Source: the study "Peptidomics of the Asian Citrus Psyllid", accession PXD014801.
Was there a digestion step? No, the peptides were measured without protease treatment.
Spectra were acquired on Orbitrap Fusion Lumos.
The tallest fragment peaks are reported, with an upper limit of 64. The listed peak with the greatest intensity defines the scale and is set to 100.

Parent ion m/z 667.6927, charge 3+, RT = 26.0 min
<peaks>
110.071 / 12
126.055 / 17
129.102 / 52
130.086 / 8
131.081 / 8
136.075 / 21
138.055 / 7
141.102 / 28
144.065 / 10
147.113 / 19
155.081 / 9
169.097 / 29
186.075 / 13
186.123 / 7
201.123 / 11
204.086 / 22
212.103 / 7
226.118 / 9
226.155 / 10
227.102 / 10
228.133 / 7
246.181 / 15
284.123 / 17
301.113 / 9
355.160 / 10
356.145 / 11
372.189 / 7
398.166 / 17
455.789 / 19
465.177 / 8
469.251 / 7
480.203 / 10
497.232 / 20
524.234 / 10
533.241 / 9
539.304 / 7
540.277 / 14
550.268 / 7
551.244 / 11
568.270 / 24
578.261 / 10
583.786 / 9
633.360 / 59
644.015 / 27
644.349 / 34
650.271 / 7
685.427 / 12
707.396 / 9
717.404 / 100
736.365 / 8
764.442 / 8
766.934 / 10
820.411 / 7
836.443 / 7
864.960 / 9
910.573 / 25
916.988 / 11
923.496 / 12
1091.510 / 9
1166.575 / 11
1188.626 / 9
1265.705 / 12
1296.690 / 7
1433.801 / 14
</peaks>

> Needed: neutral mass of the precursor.
2000.056 Da, from (m/z − 1.00728) × 3.

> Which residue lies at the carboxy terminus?
Lysine, i.e. K.

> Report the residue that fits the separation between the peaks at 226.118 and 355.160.
The observed gap, 129.042, agrees with the residue mass of glutamate (E), 129.043.

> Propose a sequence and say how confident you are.
APGENVPAPEEPKAAPTVVK, 0.99

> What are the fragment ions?
147.113: y1
246.181: y2
685.427: y7
910.573: y9
455.789: y9^2
1265.705: y12
633.360: y12^2
1433.801: y14
717.404: y14^2
766.934: y15^2
916.988: y18^2
644.015: y19^3
169.097: b2
226.118: b3
355.160: b4
568.270: b6
736.365: b8
1091.510: b11
129.102: y1-18
130.086: y1-17
550.268: b6-18
551.244: b6-17
820.411: b17-17^2
141.102: a2
540.277: a6
155.081: int(PG)
201.123: int(TV)
226.155: int(PK)
227.102: int(PE)
284.123: int(PGE)
301.113: int(GEN)
356.145: int(PEE)
398.166: int(PGEN)
497.232: int(PGENV)
524.234: int(PAPEE)
644.349: y19^3 13C